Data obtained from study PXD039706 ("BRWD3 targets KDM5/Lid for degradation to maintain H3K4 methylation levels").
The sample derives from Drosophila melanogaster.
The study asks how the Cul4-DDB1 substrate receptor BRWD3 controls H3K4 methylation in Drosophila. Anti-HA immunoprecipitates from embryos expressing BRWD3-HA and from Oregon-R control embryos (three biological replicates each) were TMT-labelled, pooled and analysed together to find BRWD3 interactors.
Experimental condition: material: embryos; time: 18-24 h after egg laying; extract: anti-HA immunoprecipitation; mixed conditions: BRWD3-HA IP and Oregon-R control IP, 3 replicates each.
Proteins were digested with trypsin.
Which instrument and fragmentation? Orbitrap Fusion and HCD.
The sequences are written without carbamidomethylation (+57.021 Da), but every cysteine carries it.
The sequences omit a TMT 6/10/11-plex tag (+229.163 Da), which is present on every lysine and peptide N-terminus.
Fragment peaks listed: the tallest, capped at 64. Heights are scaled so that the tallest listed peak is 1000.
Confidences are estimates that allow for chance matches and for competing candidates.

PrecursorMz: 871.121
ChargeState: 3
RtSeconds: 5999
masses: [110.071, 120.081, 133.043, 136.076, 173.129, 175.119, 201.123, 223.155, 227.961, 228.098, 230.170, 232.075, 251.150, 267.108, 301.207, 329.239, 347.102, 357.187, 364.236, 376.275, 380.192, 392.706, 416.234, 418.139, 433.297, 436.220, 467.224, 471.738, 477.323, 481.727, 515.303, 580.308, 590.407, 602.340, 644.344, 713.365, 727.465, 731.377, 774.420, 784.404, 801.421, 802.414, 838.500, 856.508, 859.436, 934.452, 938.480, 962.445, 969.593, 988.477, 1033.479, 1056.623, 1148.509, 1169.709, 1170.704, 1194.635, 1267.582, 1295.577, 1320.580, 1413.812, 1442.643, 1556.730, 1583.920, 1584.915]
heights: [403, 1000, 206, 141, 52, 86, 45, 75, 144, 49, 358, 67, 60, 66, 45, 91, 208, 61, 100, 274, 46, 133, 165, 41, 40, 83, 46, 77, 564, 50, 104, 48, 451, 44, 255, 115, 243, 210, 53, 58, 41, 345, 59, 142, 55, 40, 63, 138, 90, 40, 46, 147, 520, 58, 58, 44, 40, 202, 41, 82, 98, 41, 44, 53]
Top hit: ADVESACADFFLSLEHLTK [secure, 99%]
Molecular formula: C111[13C]8H185N25[15N]2O36S; Protein: Rough deal (rod, Q9V9W7); Observed mass: 2610.341 Da; Residues the ladder does not order: none
Peaks accounted for: 110.071 Imm-H; 120.081 Imm-F; 133.043 Imm-C(cam); 173.129 int LS-CO; 201.123 int LS; 223.155 int HL-CO; 230.170 tag ion; 232.075 int AC; 251.150 int HL; 267.108 int EH; 301.207 b(1); 347.102 int CAD; 364.236 y(4)++; 376.275 y(1); 380.192 int LEH; 416.234 b(2); 418.139 int ACAD; 467.224 int SLEH; 477.323 y(2); 515.303 b(3); 590.407 y(3); 644.344 b(4); 713.365 b(5)-H2O; 727.465 y(4); 731.377 b(5); 774.420 a(6); 784.404 b(6)-H2O; 802.414 b(6); 838.500 y(5)-H2O; 856.508 y(5); 934.452 a(7); 962.445 b(7); 969.593 y(6); 1033.479 b(8); 1056.623 y(7); 1148.509 b(9); 1169.709 y(8); 1170.704 y(8) iso1; 1267.582 a(10); 1295.577 b(10); 1442.643 b(11)